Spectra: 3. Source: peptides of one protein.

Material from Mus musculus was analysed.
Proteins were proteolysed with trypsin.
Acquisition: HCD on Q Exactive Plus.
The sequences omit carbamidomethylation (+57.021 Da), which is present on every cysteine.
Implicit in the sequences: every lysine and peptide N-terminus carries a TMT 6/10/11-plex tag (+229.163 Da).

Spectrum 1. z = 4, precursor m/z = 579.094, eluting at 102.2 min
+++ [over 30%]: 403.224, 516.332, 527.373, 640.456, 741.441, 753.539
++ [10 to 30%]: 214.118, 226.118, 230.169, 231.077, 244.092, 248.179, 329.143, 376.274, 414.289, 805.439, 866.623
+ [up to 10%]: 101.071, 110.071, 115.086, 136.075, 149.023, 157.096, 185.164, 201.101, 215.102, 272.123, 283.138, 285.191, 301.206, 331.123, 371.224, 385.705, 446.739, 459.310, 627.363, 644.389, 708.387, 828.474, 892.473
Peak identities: 101.071: Q immonium; 157.096: internal VG; 214.118: internal VGG; 215.102: internal VD; 226.118: internal PQ; 230.169: intact tag; 244.092: internal DQ; 272.123: internal GVD; 283.138: internal PQG; 301.206: b1; 329.143: internal GGVD; 331.123: internal DQS; 371.224: y5-CH4SO(2+); 376.274: y1; 403.224: y5(2+); 414.289: b2; 446.739: y6(2+); 459.310: y2-CH4SO; 516.332: y3-CH4SO; 527.373: b3; 640.456: b4; 644.389: y4-CH4SO; 708.387: y4; 741.441: y5-CH4SO; 753.539: b5; 805.439: y5; 828.474: y6-CH4SO; 866.623: b6; 892.473: y6
Ranked matches: {"ALLLLLVGGVDQSPQGM[+15.9949]K": "almost certain"}

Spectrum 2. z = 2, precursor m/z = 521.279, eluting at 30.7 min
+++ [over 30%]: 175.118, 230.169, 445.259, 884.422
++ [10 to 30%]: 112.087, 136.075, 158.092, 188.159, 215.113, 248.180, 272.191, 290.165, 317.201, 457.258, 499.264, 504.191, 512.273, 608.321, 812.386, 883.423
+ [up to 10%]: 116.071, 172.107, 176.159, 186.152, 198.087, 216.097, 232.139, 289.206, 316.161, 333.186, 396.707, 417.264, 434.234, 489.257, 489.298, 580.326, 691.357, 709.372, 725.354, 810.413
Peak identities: 112.087: R-NH3 immonium; 136.075: Y immonium; 158.092: y1-NH3; 175.118: y1; 215.113: y2-NH3; 230.169: intact tag; 232.139: y2; 289.206: a1; 316.161: y3-NH3; 317.201: b1; 333.186: y3; 417.264: a2; 434.234: y4; 445.259: b2; 512.273: precursor-H2O(2+); 580.326: a3; 608.321: b3; 691.357: b4-H2O; 709.372: b4; 725.354: y6; 810.413: b5
Ranked matches: {"SQYTTGR": "almost certain"}

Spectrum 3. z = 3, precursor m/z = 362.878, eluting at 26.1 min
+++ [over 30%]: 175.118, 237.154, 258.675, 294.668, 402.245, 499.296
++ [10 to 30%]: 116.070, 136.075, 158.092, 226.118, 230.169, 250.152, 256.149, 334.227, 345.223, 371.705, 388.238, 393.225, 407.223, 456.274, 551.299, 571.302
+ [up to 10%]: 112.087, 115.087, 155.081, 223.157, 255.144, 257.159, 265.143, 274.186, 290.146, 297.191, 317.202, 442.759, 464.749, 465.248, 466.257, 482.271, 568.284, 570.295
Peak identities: 112.087: R-NH3 immonium; 155.081: internal PG; 158.092: y1-NH3; 175.118: y1; 226.118: internal PGA; 230.169: intact tag; 237.154: b2(2+); 250.152: y5(2+); 257.159: y2-NH3; 274.186: y2; 294.668: b3(2+); 317.202: b1; 345.223: y3; 371.705: b5(2+); 402.245: y4; 407.223: b6(2+); 456.274: b2-NH3; 482.271: y5-NH3; 499.296: y5; 571.302: b3-NH3
Ranked matches: {"SRDPGAVR": "almost certain"}

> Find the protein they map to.
DNA replication licensing factor MCM7 (Mcm7, Q61881).

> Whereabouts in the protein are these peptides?
SRDPGAVR (113-120), ALLLLLVGGVDQSPQGMK (353-370), SQYTTGR (401-407).

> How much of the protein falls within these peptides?
33 of 719 residues; coverage 5%.